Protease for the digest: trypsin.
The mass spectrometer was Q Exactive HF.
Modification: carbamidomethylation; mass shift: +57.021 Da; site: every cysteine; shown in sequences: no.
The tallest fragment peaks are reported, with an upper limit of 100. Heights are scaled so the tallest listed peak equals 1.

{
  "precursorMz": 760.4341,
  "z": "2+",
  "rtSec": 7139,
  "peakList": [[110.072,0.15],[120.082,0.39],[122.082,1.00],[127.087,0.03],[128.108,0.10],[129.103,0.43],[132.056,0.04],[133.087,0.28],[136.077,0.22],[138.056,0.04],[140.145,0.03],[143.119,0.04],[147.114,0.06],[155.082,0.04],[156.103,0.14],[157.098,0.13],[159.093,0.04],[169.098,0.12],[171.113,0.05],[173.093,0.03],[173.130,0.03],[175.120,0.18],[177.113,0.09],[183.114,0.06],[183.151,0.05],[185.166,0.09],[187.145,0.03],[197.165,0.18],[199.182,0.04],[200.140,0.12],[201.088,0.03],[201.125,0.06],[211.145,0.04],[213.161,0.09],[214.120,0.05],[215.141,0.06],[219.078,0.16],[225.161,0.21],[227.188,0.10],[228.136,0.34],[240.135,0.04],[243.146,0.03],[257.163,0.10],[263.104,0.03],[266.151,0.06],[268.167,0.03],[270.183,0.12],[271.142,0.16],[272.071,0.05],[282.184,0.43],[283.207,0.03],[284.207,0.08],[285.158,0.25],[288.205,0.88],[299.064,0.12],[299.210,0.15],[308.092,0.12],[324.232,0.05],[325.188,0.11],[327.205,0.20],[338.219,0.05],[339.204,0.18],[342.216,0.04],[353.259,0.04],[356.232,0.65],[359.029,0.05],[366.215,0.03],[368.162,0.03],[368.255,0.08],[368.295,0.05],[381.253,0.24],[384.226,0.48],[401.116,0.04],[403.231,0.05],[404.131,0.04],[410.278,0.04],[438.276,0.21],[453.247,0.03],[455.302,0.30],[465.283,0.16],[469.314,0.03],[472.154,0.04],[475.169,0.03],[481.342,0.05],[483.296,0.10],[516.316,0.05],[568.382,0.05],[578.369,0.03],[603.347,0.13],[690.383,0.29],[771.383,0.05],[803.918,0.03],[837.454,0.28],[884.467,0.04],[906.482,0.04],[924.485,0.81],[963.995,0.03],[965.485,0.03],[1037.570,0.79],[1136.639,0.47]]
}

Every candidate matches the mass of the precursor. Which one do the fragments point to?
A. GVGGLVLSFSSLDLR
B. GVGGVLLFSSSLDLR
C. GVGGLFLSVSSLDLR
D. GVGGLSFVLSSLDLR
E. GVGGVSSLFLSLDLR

A; GVGGLVLSFSSLDLR.

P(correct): 99%
Fragment matches: 175.120: y1; 288.205: y2; 403.231: y3; 516.316: y4; 603.347: y5; 690.383: y6; 837.454: y7; 924.485: y8; 1037.570: y9; 1136.639: y10; 157.098: b2; 214.120: b3; 271.142: b4; 384.226: b5; 483.296: b6; 906.482: y8-18; 366.215: b5-18; 465.283: b6-18; 578.369: b7-18; 129.103: a2; 243.146: a4; 356.232: a5; 455.302: a6; 143.119: int GL-28; 171.113: int GL; 173.130: int LS-28; 183.114: int LS-18; 185.166: int LV-28; 201.125: int LS; 213.161: int LV; 228.136: int GGL; 270.183: int GLV; 327.205: int VGGL; 120.082: F immonium